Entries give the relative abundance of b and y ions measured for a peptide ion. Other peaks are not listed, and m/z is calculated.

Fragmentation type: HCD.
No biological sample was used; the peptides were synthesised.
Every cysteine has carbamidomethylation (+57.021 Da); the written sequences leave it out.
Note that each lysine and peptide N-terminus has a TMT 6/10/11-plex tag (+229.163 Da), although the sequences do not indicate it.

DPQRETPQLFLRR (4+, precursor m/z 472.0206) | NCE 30
pic 175.119 / 32 "y1", pic 345.197 / 428 "b1", pic 465.288 / 32 "y7 2+", pic 478.754 / 48 "b6 2+", pic 514.295 / 999 "y12 3+", pic 515.811 / 16 "y8 2+", pic 570.988 / 16 "b12 3+", pic 580.333 / 16 "y9 2+", pic 591.309 / 32 "b8 2+"

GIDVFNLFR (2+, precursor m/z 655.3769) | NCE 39
pic 175.119 / 639 "y1", pic 287.192 / 220 "b1", pic 322.187 / 110 "y2", pic 400.276 / 160 "b2", pic 435.271 / 70 "y3", pic 515.303 / 999 "b3", pic 549.314 / 60 "y4", pic 614.371 / 699 "b4", pic 696.383 / 100 "y5", pic 761.440 / 400 "b5",
pic 795.451 / 799 "y6", pic 875.482 / 749 "b6", pic 910.478 / 170 "y7", pic 988.567 / 230 "b7", pic 1023.562 / 70 "y8"

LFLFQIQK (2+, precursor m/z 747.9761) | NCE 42
pic 343.254 / 999 "b1", pic 376.276 / 500 "y1", pic 490.323 / 959 "b2", pic 504.334 / 500 "y2", pic 603.407 / 639 "b3", pic 617.418 / 320 "y3", pic 745.477 / 150 "y4", pic 750.475 / 330 "b4", pic 878.534 / 330 "b5", pic 892.545 / 190 "y5",
pic 991.618 / 80 "b6", pic 1005.629 / 80 "y6", pic 1119.676 / 30 "b7", pic 1152.698 / 80 "y7"

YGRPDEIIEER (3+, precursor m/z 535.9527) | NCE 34
pic 175.119 / 470 "y1", pic 273.648 / 20 "y4 2+", pic 303.682 / 260 "b3 2+", pic 304.162 / 839 "y2", pic 393.234 / 50 "b1", pic 409.722 / 999 "b5 2+", pic 433.204 / 100 "y3", pic 450.255 / 40 "b2", pic 474.243 / 270 "b6 2+", pic 500.751 / 40 "y8 2+",
pic 530.785 / 310 "b7 2+", pic 546.288 / 240 "y4", pic 587.327 / 320 "b8 2+", pic 606.356 / 20 "b3", pic 607.312 / 50 "y10 2+", pic 651.848 / 969 "b9 2+", pic 659.372 / 150 "y5", pic 716.370 / 280 "b10 2+", pic 788.415 / 320 "y6", pic 903.442 / 50 "y7",
pic 1000.495 / 80 "y8"

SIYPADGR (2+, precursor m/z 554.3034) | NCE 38
pic 175.119 / 70 "y1", pic 232.140 / 999 "y2", pic 317.202 / 130 "b1", pic 347.167 / 10 "y3", pic 430.286 / 200 "b2", pic 515.257 / 60 "y5", pic 593.350 / 290 "b3", pic 678.321 / 40 "y6", pic 761.440 / 30 "b5", pic 791.405 / 30 "y7",
pic 876.466 / 220 "b6", pic 933.488 / 20 "b7"